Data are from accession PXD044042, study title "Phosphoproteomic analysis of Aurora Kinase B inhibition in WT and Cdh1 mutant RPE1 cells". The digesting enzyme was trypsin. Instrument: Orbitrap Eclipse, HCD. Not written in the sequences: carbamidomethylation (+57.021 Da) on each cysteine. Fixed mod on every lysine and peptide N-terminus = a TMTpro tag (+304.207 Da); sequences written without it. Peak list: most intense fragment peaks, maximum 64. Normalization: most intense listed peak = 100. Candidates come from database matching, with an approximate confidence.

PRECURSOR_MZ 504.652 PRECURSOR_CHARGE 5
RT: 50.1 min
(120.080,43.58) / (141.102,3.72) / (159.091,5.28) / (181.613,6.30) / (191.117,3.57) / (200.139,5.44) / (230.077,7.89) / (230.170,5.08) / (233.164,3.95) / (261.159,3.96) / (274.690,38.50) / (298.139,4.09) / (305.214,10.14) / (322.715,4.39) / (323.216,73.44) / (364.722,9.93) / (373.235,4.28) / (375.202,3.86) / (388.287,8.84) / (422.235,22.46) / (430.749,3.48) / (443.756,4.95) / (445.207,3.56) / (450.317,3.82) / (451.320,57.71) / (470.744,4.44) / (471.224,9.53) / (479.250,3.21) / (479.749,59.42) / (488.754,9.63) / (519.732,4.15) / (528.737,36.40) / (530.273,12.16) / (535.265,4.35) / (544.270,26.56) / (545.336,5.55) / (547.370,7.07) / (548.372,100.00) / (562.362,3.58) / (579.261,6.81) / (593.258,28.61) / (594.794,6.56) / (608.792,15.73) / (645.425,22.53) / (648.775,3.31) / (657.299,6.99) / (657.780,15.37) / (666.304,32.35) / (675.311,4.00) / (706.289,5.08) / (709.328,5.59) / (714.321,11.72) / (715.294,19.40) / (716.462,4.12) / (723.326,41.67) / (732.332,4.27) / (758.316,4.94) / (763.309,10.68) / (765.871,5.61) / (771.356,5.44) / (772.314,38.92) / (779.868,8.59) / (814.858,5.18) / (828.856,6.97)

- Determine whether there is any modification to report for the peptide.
  Yes. Modification list: phosphorylation on S4.

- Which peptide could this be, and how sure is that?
  #1 RTPS(+79.97)DDEEDNLFAPPK (98%)

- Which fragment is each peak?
  451.320 = y1, 548.372 = y2, 274.690 = y2^2, 645.425 = y3, 323.216 = y3^2, 716.462 = y4, 562.362 = b2, 471.224 = b5^2, 528.737 = b6^2, 593.258 = b7^2, 657.780 = b8^2, 715.294 = b9^2, 772.314 = b10^2, 828.856 = b11^2, 545.336 = b2-NH3, 364.722 = b4-H3PO4^2, 422.235 = b5-H3PO4^2, 479.749 = b6-H3PO4^2, 519.732 = b6-H2O^2, 544.270 = b7-H3PO4^2, 608.792 = b8-H3PO4^2, 648.775 = b8-H2O^2, 666.304 = b9-H3PO4^2, 706.289 = b9-H2O^2, 723.326 = b10-H3PO4^2, 763.309 = b10-H2O^2, 779.868 = b11-H3PO4^2, 230.077 = internal-DN, 233.164 = internal-LF-CO, 261.159 = internal-LF, 375.202 = internal-NLF, 120.080 = immonium F, 305.214 = cleaved tag

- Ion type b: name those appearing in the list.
  b2, b5, b6, b7, b8, b9, b10 and b11.

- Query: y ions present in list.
  y1, y2, y3 and y4.

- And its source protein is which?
  WASH complex subunit 2A (WASHC2A, Q641Q2), residues 330 to 345 (other genes whose proteins hold it: 1).